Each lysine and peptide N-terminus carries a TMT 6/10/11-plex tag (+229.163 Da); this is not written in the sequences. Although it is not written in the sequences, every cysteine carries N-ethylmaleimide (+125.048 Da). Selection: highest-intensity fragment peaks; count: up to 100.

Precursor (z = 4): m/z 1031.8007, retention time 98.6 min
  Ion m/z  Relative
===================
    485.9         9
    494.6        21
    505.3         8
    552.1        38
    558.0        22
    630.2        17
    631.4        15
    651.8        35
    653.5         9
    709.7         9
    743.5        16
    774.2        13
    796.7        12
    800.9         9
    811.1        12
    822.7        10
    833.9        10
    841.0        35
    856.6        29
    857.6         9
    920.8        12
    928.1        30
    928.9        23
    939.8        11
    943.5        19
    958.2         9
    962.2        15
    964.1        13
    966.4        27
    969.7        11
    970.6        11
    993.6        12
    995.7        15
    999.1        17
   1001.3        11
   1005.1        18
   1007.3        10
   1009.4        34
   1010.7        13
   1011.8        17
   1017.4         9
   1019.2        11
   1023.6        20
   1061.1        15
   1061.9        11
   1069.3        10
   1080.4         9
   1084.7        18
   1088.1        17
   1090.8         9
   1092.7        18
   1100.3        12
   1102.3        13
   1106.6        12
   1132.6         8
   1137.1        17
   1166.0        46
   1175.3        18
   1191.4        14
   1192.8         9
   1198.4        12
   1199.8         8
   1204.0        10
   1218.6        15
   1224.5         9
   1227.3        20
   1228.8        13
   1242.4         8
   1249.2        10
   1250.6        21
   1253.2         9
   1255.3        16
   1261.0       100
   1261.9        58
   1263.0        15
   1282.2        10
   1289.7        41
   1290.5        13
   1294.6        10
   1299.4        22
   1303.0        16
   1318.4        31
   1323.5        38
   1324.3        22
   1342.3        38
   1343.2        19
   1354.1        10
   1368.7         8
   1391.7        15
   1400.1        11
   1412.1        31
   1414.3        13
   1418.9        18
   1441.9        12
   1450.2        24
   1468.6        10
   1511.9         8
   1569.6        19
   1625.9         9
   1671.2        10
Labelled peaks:
1261.0,y17++
1289.7,b19++
1342.3,y18++
552.1,y7++
841.0,y17+++
651.8,y9++
1412.1,b21++
928.1,y19+++
943.5,b7+
630.2,b4+
1391.7,y19++
1102.3,y7+
1354.1,b20++
505.3,y2+
1511.9,b23++
Peptide matches: {"ITADLLSNGIDVYPQKEFDEDAEDRLVNEK": "high"}
Formula: C173[13C]12H294N41[15N]3O61
Calculated monoisotopic mass: 4123.1570 Da
Precursor error: +4.1 ppm
Intensity explained: 25%
Bonds covered: 10 of 29
Protein match: Septin-9 (Septin9, Q80UG5)
Measured neutral mass: 4123.174 Da
Residues whose order the peaks leave open: I1-D4, L5-S7, N8-D11, P14-D19, A22-E23, D24-N28, E29-K30

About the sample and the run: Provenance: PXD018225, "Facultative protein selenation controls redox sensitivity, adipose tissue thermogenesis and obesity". Taxon: Mus musculus. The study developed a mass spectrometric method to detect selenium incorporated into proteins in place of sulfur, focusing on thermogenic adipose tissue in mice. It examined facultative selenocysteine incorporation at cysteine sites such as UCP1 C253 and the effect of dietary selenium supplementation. Proteolysis was carried out with trypsin. Note that the data were acquired on LTQ Orbitrap Velos with CID fragmentation. Expect fragment mass errors of up to 0.5 m/z.